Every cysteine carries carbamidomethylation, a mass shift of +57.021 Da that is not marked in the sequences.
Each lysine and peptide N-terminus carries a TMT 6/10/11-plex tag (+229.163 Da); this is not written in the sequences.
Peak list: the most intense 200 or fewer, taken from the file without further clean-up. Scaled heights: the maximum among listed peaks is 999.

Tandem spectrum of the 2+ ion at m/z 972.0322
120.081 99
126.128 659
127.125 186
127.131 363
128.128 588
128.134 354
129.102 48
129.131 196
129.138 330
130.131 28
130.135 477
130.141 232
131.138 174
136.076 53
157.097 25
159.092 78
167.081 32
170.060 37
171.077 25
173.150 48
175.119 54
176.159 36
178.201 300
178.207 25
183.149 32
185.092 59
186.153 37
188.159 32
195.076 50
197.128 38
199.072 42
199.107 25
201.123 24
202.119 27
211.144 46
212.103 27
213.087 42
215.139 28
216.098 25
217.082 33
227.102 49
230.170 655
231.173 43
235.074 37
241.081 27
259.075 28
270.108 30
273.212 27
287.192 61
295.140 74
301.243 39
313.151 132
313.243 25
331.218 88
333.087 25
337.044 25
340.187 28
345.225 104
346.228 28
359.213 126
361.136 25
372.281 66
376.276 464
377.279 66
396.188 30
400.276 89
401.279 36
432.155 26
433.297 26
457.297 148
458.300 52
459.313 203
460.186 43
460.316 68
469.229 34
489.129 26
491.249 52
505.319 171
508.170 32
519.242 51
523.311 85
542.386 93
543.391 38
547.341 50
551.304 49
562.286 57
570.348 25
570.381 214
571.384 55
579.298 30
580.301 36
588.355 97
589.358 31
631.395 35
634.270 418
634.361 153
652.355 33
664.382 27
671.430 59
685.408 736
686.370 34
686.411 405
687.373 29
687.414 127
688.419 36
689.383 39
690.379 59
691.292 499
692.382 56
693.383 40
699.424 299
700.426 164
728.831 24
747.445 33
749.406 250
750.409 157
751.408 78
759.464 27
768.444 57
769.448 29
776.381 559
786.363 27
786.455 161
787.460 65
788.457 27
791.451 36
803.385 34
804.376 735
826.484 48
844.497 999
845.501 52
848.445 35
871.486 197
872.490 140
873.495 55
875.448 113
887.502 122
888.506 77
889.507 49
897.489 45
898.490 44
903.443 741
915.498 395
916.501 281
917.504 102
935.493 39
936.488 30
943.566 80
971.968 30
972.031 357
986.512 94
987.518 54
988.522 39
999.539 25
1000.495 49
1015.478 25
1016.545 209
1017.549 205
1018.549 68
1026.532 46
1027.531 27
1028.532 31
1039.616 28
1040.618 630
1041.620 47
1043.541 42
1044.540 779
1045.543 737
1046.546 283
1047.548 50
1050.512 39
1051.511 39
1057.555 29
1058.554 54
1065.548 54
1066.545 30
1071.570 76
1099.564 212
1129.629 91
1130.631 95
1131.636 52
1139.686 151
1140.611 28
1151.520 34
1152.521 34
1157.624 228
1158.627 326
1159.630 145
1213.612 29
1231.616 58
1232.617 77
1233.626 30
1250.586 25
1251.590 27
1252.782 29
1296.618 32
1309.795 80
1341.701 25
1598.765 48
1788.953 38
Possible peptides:
1) ECDGIVPVPLEEK: 99%
Modifications: only the fixed ones | Monoisotopic mass: 1942.0487 Da | Precursor mass error: +0.6 ppm | Intensity explained: 47% | Bonds covered: 12 of 12 | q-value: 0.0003 | Species: Mus musculus | Measured neutral mass: 1942.050 Da
Assignments:
126.128  tag reporter
127.125  tag reporter
127.131  tag reporter
128.128  tag reporter
128.134  tag reporter
129.131  tag reporter
129.138  tag reporter
130.131  tag reporter
130.135  tag reporter
130.141  tag reporter
131.138  tag reporter
230.170  cleaved tag
231.173  cleaved tag isotope
331.218  a1
333.087  internal CDG
340.187  internal PLE
359.213  b1
376.276  y1
377.279  y1 isotope
469.229  internal PLEE
491.249  a2
505.319  y2
519.242  b2
570.348  y8²⁺
634.270  b3
634.361  y3
691.292  b4
747.445  y4
776.381  a5
786.363  b5-H2O
804.376  b5
826.484  y5-H2O
844.497  y5
845.501  y5 isotope
875.448  a6
903.443  b6
943.566  y6
972.031  prec²⁺
1000.495  b7
1040.618  y7
1041.620  y7 isotope
1071.570  a8
1099.564  b8
1139.686  y8
1252.782  y9
1309.795  y10
Likely interfering peptide: GLGLESEELPSQM[Oxidation]SSADWPEM[Oxidation]K/3 at m/z 971.14, with b2 400.276, b3 457.297, y2 523.311, b4 570.381, y3 652.355, b5 699.424, y4 749.406, b6 786.455, b7 915.498, b8 1044.540, y6 1050.512, b9 1157.624, b11 1341.701

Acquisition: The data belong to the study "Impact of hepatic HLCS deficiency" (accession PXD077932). Sample species: Mus musculus. Liver lysed in 8 M urea/TEAB, digested with LysC and trypsin, TMT 10-plex labelled, basic pH reverse-phase fractionation into 24 fractions, each run 2 h on Easy nLC 1200 with Orbitrap Fusion Lumos, HCD MS2. Digestion was done with trypsin. Fragmentation was carried out by HCD, with Orbitrap Fusion Lumos as the instrument.